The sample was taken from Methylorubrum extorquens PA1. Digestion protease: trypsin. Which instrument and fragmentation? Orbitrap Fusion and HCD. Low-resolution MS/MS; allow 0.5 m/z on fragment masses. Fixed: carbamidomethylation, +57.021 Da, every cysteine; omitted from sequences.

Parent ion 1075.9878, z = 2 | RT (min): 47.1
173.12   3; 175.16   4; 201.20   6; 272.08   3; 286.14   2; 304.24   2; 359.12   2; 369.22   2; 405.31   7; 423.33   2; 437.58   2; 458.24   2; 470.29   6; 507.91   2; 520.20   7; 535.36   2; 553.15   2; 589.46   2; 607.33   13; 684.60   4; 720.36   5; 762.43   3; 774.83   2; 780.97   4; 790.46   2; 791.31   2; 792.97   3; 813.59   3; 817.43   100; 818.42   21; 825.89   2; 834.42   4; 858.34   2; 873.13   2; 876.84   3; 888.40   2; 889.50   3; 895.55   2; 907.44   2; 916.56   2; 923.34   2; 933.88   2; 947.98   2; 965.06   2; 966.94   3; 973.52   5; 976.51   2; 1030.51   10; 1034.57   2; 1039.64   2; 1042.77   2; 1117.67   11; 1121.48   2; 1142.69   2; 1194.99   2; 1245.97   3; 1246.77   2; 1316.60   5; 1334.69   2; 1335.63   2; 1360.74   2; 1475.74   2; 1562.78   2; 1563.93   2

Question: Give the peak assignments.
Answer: 175.16 -> y1 +R, 304.24 -> y2 +E, 405.31 -> y3 +T, 520.20 -> y4 +D, 607.33 -> y5 +S, 720.36 -> y6 +L, 817.43 -> y7 +P, 916.56 -> y8 +V, 973.52 -> y9 +G, 1030.51 -> y10 +G, 1117.67 -> y11 +S, 1360.74 -> y13 +DQ, 1475.74 -> y14 +D, 1562.78 -> y15 +S, 201.20 -> b2 +SL, 272.08 -> b3 +A, 359.12 -> b4 +S, 589.46 -> b6 +ET, 791.31 -> b8 +SD, 1121.48 -> b11 +DQS, 1334.69 -> b14 +GGV, 286.14 -> y2-H2O, 966.94 -> y19-H2O²⁺, 470.29 -> b5-H2O, 888.40 -> b9-H2O, 1316.60 -> b14-H2O, 173.12 -> a2, 818.42 -> y7 iso1, 1563.93 -> y15 iso1

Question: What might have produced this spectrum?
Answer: SLASETSDDQSGGVPLSDTER (confidence 99%)